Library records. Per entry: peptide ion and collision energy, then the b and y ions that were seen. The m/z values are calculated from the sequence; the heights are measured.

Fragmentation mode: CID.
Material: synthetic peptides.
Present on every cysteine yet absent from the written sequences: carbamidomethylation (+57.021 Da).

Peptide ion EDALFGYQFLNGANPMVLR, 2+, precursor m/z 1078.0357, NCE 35
387.27: 500 y3, 429.20: 200 b4, 518.31: 200 y4, 576.27: 700 b5, 615.36: 10000 y5,
616.33: 2600 y11++, 633.29: 200 b6, 680.36: 200 y12++, 729.41: 6401 y6, 796.35: 1200 b7,
800.44: 1300 y7, 857.47: 5601 y8, 863.94: 1801 y15++, 920.48: 1300 y16++, 924.41: 1500 b8,
956.00: 400 y17++, 971.51: 6401 y9, 1013.51: 100 y18++, 1084.59: 2800 y10, 1184.56: 2200 b10,
1231.66: 4299 y11, 1298.61: 1700 b11, 1355.63: 500 b12, 1359.72: 3301 y12, 1426.66: 2100 b13,
1522.78: 1500 y13, 1540.71: 4600 b14, 1579.80: 3799 y14, 1726.87: 1000 y15, 1768.80: 500 b16,
1867.87: 900 b17, 1980.95: 800 b18

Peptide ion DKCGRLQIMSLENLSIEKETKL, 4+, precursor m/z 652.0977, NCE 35
231.09: 100 b4++, 244.13: 200 b2, 260.20: 200 y2, 361.24: 500 y3, 365.69: 300 b6++,
374.22: 200 y6++, 404.16: 200 b3, 429.72: 200 b7++, 430.76: 200 y7++, 461.18: 700 b4,
472.94: 300 y12+++, 474.27: 500 y8++, 477.91: 300 b12+++, 486.26: 500 b8++, 490.29: 300 y4,
501.95: 200 y13+++, 515.92: 200 b13+++, 530.82: 300 y9++, 545.63: 400 y14+++, 551.78: 700 b9++,
553.62: 300 b14+++, 582.63: 400 b15+++, 583.32: 600 y15+++, 587.84: 400 y10++, 595.29: 1600 b10++,
617.28: 500 b5, 618.38: 700 y5, 620.32: 600 b16+++, 626.01: 700 y16+++, 663.34: 200 b17+++,
706.03: 200 b18+++, 708.90: 600 y12++, 716.36: 1300 b12++, 730.37: 600 b6, 734.74: 1600 y19+++,
747.42: 1200 y6, 749.05: 2000 b19+++, 752.42: 900 y13++, 773.38: 2400 b13++, 782.73: 1400 b20+++,
788.09: 4199 y20+++, 817.94: 700 y14++, 825.43: 10000 b21+++, 829.92: 800 b14++, 858.43: 300 b7,
860.51: 1000 y7, 873.44: 800 b15++, 874.48: 900 y15++, 929.98: 500 b16++, 938.51: 100 y16++,
947.54: 1500 y8, 971.51: 300 b8, 995.05: 500 y17++, 1058.55: 300 b18++, 1060.62: 200 y9,
1102.55: 100 b9, 1173.59: 300 b20++, 1174.67: 200 y10

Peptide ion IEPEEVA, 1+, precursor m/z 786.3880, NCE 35
318.17: 100 y3, 447.21: 100 y4, 469.23: 300 b4, 544.26: 10000 y5, 598.27: 1899 b5,
673.30: 200 y6, 697.34: 9102 b6

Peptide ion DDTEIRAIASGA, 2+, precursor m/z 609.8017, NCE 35
231.06: 100 b2, 234.11: 1500 y3, 305.15: 2900 y4, 332.11: 200 b3, 418.23: 500 y5,
444.25: 200 y9++, 457.73: 300 b8++, 461.15: 500 b4, 489.27: 600 y6, 493.25: 5601 b9++,
494.77: 1000 y10++, 536.77: 3899 b10++, 552.29: 400 y11++, 565.28: 3000 b11++, 574.24: 1300 b5,
645.37: 1600 y7, 730.34: 800 b6, 758.45: 1100 y8, 801.37: 900 b7, 887.49: 400 y9,
914.46: 10000 b8, 985.49: 5098 b9, 988.54: 200 y10, 1072.53: 1600 b10